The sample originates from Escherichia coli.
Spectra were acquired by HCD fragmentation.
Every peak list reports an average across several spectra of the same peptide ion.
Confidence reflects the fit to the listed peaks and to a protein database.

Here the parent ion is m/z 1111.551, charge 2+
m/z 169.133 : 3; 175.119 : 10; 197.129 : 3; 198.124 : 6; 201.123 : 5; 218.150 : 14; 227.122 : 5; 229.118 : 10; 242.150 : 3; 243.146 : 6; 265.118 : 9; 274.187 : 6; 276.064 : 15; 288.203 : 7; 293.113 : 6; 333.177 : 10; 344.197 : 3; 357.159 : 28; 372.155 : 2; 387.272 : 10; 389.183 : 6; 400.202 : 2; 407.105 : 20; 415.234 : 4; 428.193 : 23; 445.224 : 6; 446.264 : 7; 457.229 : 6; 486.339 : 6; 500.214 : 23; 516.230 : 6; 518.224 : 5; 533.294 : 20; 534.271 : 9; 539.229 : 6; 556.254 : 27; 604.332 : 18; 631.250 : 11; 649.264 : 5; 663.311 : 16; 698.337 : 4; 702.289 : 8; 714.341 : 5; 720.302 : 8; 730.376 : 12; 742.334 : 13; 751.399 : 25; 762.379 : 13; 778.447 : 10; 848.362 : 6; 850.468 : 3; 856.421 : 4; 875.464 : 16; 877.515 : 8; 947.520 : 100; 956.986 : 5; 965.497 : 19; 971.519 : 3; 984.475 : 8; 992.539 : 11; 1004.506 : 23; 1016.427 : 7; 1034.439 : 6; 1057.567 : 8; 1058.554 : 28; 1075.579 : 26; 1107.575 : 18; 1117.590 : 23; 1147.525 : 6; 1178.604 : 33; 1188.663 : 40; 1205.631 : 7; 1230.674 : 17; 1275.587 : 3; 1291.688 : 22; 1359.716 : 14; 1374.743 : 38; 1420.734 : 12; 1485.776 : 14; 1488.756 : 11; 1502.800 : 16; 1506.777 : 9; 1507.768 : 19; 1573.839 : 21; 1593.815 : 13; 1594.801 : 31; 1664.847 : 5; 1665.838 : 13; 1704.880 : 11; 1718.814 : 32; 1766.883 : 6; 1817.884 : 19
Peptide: EYPQMAQWLQPVFASLDAK
How sure: 0.99
Modified residues: none | Share of listed intensity explained: 54% | Bonds covered: 15 of 18 | From protein: Glycine betaine-binding protein YehZ (yehZ, P33362) | Taxon: Escherichia coli | Residues the ladder does not order: E1-Y2, P3-Q4, A18-K19
Annotated peaks:
169.13: internal-PV-CO
197.13: internal-PV
201.12: y2-NH3
218.15: y2
229.12: internal-LD
242.15: internal-LQ
265.12: a2
293.11: b2
333.18: y3
344.20: internal-PVF
357.16: internal-PQM
372.16: b3-H2O
389.18: internal-YPQ
415.23: internal-PVFA
428.19: internal-PQMA
446.26: y4
500.21: b4-H2O
518.22: b4
533.29: y5
556.25: internal-PQMAQ
604.33: y6
631.25: b5-H2O
649.26: b5
702.29: b6-H2O
720.30: b6
742.33: internal-PQMAQW
751.40: y7
848.36: b7
850.47: y8
947.52: y9
956.99: y17-NH3++
965.50: y17++
1016.43: b8-H2O
1034.44: b8
1057.57: y10-H2O
1058.55: y10-NH3
1075.58: y10
1147.53: b9
1188.66: y11
1275.59: b10
1374.74: y12
1485.78: y13-NH3
1502.80: y13
1573.84: y14
1704.88: y15